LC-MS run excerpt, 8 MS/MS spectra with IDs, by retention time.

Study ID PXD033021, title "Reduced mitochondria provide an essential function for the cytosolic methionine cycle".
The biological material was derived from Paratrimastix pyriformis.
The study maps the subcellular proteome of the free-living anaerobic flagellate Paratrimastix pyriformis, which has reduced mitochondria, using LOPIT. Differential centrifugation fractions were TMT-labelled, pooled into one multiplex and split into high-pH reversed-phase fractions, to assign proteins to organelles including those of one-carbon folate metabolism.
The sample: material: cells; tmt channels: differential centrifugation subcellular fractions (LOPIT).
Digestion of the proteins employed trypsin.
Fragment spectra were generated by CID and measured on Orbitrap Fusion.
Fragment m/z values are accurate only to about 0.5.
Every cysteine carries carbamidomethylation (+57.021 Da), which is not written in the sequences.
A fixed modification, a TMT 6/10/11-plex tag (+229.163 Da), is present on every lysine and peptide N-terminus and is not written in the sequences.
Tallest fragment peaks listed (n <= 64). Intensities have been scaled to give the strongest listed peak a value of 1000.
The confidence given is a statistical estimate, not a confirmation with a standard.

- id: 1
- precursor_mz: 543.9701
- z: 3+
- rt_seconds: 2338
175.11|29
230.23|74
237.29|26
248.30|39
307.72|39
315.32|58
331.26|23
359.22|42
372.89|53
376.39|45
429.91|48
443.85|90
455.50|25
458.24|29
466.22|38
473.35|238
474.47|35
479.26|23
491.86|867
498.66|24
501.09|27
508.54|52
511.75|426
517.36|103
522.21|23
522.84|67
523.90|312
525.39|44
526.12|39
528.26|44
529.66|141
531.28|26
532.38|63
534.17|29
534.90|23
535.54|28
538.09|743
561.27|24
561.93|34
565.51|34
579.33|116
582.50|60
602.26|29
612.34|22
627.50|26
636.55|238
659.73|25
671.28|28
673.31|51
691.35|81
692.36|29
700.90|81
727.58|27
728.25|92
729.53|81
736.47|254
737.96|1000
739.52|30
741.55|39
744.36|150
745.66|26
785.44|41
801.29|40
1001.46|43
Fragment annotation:
331.26,a(1)
376.39,y(1)
443.85,y(6)^2+
473.35,y(2)
474.47,y(2) isotope
479.26,y(7)^2+
517.36,a(3)
538.09,precursor-18^3+
579.33,b(10)^2+
602.26,b(4)
636.55,y(11)^2+
673.31,b(5)
744.36,b(6)
801.29,b(7)
1001.46,b(9)
Sequences that fit: {"EGEGAAGAERPK": "near certain, 99%"}

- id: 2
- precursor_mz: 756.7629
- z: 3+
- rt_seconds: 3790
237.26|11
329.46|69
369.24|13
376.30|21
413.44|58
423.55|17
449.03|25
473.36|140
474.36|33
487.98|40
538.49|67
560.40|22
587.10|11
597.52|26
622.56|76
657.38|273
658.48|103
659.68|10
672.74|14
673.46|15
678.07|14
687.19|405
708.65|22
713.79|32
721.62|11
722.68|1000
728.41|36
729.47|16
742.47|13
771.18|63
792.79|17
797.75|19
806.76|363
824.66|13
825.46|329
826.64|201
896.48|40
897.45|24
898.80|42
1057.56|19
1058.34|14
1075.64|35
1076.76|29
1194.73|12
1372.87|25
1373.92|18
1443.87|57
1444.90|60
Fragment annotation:
329.46,y(4)^2+
376.30,y(1)
413.44,y(6)^2+
449.03,y(7)^2+
473.36,y(2)
474.36,y(2) isotope
487.98,b(4)^2+
538.49,b(5)^2+
560.40,y(3)
597.52,y(10)^2+
622.56,b(7)^2+
657.38,y(4)
658.48,y(4) isotope
687.19,b(8)^2+
722.68,b(9)^2+
728.41,y(5)
729.47,y(5) isotope
771.18,b(10)^2+
806.76,b(11)^2+
825.46,y(6)
826.64,y(6) isotope
896.48,y(7)
897.45,y(7) isotope
1075.64,b(5)
1076.76,b(5) isotope
1372.87,b(8)
1373.92,b(8) isotope
1443.87,b(9)
1444.90,b(9) isotope
Sequences that fit: {"KEEETPAEAPAPSPK": "near certain, 99%"}

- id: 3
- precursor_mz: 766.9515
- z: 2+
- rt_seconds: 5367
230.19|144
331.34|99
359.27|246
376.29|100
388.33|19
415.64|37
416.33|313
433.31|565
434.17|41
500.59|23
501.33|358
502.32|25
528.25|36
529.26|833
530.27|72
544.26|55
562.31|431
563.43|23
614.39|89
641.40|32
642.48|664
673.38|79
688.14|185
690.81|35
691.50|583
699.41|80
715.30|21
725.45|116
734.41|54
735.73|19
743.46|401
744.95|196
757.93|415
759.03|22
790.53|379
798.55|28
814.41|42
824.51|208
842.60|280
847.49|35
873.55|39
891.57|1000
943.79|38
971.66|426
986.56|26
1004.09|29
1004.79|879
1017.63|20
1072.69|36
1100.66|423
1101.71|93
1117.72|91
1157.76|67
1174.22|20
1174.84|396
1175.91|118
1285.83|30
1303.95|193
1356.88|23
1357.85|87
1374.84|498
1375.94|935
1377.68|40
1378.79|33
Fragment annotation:
331.34,a(1)
359.27,b(1)
376.29,y(1)
388.33,a(2)
416.33,b(2)
433.31,y(2)
434.17,y(2) isotope
501.33,a(3)
529.26,b(3)
530.27,b(3) isotope
562.31,y(3)
563.43,y(3) isotope
614.39,a(4)
642.48,b(4)
673.38,y(4)-18
691.50,y(4)
725.45,b(5)-18
743.46,b(5)
757.93,precursor-18^2+
790.53,y(5)
824.51,b(6)-18
842.60,b(6)
873.55,y(6)-18
891.57,y(6)
971.66,b(7)
986.56,y(7)-18
1004.79,y(7)
1072.69,a(8)
1100.66,b(8)
1101.71,b(8) isotope
1117.72,y(8)
1174.84,y(9)
1175.91,y(9) isotope
Sequences that fit: {"EGIITVEEGK": "near certain, 99%"}

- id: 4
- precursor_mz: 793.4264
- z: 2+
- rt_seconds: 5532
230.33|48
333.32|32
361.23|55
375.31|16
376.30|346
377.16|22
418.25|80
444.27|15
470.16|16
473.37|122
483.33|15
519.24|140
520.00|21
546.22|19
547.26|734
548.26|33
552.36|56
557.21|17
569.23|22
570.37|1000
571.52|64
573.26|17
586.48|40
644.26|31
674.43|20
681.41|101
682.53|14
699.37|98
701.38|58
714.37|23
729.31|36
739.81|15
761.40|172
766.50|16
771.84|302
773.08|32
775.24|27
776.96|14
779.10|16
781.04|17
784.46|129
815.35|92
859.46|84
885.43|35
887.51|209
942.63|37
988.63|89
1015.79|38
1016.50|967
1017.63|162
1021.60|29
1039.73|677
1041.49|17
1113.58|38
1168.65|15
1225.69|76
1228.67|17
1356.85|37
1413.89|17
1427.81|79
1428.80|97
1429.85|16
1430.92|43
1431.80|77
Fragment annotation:
333.32,a(1)
361.23,b(1)
376.30,y(1)
377.16,y(1) isotope
418.25,b(2)
473.37,y(2)
519.24,a(3)
547.26,b(3)
548.26,b(3) isotope
552.36,y(3)-18
570.37,y(3)
571.52,y(3) isotope
644.26,b(4)
681.41,y(4)-18
682.53,y(4)-18 isotope
699.37,y(4)
701.38,b(5)
784.46,precursor-18^2+
859.46,a(6)
885.43,y(5)
887.51,b(6)
942.63,y(6)
1016.50,b(7)
1017.63,b(7) isotope
1021.60,y(7)-18
1039.73,y(7)
1113.58,b(8)
1225.69,y(9)
Sequences that fit: {"MGEPGWEPPK": "near certain, 99%"}

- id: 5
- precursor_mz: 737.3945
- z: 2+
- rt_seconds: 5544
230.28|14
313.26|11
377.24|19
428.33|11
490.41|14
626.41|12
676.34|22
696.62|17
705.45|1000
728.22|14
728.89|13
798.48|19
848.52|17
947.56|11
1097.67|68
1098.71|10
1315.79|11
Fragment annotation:
377.24,b(1)
490.41,y(2)
1097.67,y(7)
Sequences that fit: {"M(ox)PFSFENK": "very likely, 90%"}

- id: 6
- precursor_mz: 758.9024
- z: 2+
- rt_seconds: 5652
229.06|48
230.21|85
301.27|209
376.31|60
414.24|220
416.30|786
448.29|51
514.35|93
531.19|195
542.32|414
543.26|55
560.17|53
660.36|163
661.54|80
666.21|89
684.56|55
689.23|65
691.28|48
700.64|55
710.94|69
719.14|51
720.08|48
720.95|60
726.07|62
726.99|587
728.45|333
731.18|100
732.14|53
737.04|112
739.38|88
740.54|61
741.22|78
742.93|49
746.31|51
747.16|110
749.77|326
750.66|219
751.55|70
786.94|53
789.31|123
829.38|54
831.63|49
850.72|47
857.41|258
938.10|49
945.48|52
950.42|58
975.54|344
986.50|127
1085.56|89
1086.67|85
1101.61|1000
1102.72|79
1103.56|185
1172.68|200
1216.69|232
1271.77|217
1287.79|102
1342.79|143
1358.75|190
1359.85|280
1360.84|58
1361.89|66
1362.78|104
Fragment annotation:
229.06,y(2)-17
301.27,b(1)
414.24,b(2)
416.30,y(4)
514.35,a(3)
531.19,y(5)
542.32,b(3)
543.26,b(3) isotope
660.36,y(6)
661.54,y(6) isotope
700.64,a(4)
728.45,b(4)
749.77,precursor-18^2+
789.31,y(7)
857.41,b(5)
975.54,y(8)
986.50,b(6)
1085.56,y(9)-18
1101.61,b(7)
1102.72,b(7) isotope
1103.56,y(9)
1172.68,b(8)
1216.69,y(10)
1271.77,b(9)
1342.79,b(10)
Sequences that fit: {"ALQWEEDAVAR": "near certain, 99%"}

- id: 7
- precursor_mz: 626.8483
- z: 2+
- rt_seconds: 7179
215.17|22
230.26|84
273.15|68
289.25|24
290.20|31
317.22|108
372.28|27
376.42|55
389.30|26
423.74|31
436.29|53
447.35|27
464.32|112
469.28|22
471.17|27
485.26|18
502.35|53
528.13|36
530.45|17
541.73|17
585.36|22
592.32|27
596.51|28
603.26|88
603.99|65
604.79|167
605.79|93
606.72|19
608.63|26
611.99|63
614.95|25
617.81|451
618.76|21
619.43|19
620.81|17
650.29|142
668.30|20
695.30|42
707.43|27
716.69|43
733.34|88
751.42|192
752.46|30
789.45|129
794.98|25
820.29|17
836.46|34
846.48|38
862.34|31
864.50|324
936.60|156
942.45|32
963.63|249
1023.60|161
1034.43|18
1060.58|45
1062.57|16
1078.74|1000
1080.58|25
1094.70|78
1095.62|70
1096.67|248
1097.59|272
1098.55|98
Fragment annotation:
273.15,y(2)-17
289.25,a(1)
290.20,y(2)
317.22,b(1)
372.28,y(3)-17
389.30,y(3)
436.29,a(2)
464.32,b(2)
485.26,y(4)-17
502.35,y(4)
585.36,y(5)-18
603.26,y(5)
617.81,precursor-18^2+
650.29,b(3)
733.34,b(4)-18
751.42,b(4)
752.46,b(4) isotope
789.45,y(6)
836.46,a(5)
846.48,b(5)-18
864.50,b(5)
936.60,y(7)
963.63,b(6)
1060.58,b(7)-18
1078.74,b(7)
Sequences that fit: {"SFWTLVDR": "near certain, 99%"}

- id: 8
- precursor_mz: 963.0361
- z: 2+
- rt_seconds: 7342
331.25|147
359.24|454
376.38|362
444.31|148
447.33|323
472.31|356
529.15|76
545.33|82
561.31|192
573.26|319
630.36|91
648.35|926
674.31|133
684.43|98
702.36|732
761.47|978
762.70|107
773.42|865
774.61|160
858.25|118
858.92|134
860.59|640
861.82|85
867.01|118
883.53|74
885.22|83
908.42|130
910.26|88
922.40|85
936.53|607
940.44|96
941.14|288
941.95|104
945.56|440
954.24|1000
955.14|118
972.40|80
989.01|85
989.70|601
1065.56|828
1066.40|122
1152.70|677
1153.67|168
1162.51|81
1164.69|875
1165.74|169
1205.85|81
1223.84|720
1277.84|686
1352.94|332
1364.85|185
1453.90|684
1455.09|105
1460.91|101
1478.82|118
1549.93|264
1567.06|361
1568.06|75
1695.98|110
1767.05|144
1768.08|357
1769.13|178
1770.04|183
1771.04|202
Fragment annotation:
331.25,a(1)
359.24,b(1)
376.38,y(1)
444.31,a(2)
447.33,y(2)
472.31,b(2)
545.33,a(3)
561.31,y(3)
573.26,b(3)
630.36,y(4)-18
648.35,y(4)
674.31,a(4)
684.43,b(4)-18
702.36,b(4)
761.47,y(5)
773.42,b(5)
774.61,b(5) isotope
860.59,y(6)
936.53,b(6)
954.24,precursor-18^2+
989.70,y(7)
1065.56,b(7)
1066.40,b(7) isotope
1152.70,y(8)
1153.67,y(8) isotope
1164.69,b(8)
1165.74,b(8) isotope
1223.84,y(9)
1277.84,b(9)
1352.94,y(10)
1364.85,b(10)
1453.90,y(11)
1455.09,y(11) isotope
1460.91,b(11)-18
1478.82,b(11)
1549.93,b(12)
1567.06,y(12)
1568.06,y(12) isotope
Sequences that fit: {"EITEAYEVLSNAK": "near certain, 99%"}